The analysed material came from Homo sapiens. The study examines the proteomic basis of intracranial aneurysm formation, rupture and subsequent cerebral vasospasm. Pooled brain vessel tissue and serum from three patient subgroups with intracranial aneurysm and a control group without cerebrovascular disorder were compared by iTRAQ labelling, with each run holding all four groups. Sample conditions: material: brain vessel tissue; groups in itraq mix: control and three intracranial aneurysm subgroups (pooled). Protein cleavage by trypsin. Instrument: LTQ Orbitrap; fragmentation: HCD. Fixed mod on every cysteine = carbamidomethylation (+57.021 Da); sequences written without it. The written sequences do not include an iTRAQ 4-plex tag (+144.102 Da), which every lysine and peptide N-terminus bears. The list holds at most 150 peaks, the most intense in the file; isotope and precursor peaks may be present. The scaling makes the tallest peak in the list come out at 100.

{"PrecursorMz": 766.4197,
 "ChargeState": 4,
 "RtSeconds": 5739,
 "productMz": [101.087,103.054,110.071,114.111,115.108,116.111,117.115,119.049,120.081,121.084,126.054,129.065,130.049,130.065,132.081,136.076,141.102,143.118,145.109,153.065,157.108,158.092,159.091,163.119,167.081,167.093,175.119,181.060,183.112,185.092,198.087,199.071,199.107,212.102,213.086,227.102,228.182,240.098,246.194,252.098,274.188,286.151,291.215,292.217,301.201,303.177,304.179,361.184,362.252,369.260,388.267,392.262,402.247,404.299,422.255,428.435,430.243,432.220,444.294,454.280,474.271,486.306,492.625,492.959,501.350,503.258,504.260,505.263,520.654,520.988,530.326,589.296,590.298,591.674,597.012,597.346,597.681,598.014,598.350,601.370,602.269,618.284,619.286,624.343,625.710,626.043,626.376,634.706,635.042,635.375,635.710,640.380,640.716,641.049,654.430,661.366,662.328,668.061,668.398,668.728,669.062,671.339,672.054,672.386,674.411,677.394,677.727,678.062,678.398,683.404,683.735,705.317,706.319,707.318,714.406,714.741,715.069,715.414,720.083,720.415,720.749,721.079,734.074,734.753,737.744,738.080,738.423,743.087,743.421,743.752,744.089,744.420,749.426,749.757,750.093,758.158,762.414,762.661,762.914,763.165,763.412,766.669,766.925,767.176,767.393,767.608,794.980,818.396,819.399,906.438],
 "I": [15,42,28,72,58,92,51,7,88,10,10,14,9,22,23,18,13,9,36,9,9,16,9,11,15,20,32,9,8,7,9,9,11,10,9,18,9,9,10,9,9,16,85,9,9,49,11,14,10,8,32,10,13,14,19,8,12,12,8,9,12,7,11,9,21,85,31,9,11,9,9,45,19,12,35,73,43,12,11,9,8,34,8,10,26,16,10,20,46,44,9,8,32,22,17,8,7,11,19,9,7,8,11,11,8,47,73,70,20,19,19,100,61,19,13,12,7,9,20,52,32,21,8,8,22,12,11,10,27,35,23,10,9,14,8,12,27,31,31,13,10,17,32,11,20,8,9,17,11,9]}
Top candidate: SEIDNVKKQISNLQQSISDAEQR
Confidence in the match: 99%
Runners-up: none
Modified residues: only the fixed ones
Monoisotopic mass: 3061.6369 Da
Mass error: +4.2 ppm
Intensity explained: 42%
Bonds covered: 14 of 22
Source protein: Keratin, type II cytoskeletal 1 (KRT1, P04264)
Stretches of unproven order: S1-E2, N5-N12
Fragment ions: 114.111 tag reporter, 115.108 tag reporter, 116.111 tag reporter, 117.115 tag reporter, 145.109 tag ion, 157.108 y1-H2O, 158.092 y1-NH3, 175.119 y1, 286.151 y2-NH3, 303.177 y2, 304.179 y2 iso1, 361.184 b2, 432.220 y3, 474.271 b3, 503.258 y4, 504.260 y4 iso1, 505.263 y4 iso2, 589.296 b4, 590.298 b4 iso1, 597.012 b12^3, 597.346 b12^3 iso1, 597.681 b12^3 iso2, 598.014 b12^3 iso3, 618.284 y5, 619.286 y5 iso1, 634.706 b13^3, 677.394 b14^3, 677.727 b14^3 iso1, 678.062 b14^3 iso2, 678.398 b14^3 iso3, 705.317 y6, 706.319 y6 iso1, 707.318 y6 iso2, 720.083 b15^3, 818.396 y7, 819.399 y7 iso1